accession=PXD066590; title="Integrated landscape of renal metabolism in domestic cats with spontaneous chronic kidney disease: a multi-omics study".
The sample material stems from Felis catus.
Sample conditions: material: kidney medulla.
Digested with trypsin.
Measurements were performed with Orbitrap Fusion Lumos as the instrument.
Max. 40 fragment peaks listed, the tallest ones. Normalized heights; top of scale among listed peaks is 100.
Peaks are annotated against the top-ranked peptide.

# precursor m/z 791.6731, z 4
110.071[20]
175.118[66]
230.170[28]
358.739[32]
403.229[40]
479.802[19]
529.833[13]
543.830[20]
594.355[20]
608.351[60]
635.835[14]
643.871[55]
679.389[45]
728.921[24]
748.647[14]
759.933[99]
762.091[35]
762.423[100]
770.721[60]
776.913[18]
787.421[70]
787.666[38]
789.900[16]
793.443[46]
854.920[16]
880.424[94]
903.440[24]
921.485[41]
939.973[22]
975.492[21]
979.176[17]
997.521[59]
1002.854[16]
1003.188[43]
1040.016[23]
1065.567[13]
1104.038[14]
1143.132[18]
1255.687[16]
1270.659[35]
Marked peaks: 110.071 H immonium | 175.118 y1 | 230.170 tag ion | 358.739 b2++ | 403.229 y3 | 479.802 b4++ | 543.830 b5++ | 608.351 b6++ | 643.871 b7++ | 679.389 b8++ | 728.921 b9++ | 762.091 b16+++ | 787.421 parent-NH3++++ | 787.666 parent-NH3++++ isotope | 789.900 y13++ | 793.443 b10++ | 880.424 y7
Call: (+229.16)-K(+229.16)EIEQEAAVEVSQLRDPQHDLDR
Est. probability: 99%
Other contenders: -
Mods: a TMT 6/10/11-plex tag on the N-terminus and a TMT 6/10/11-plex tag on K1
Chemical formula: C129[13C]8H225N37[15N]2O46
Theoretical neutral mass: 3162.6675 Da
Precursor mass error: -1.3 ppm
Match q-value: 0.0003
Organism: Felis catus
Order taken from the database: K1-E2, I3-E4, V11-D16, P17-D20, L21-D22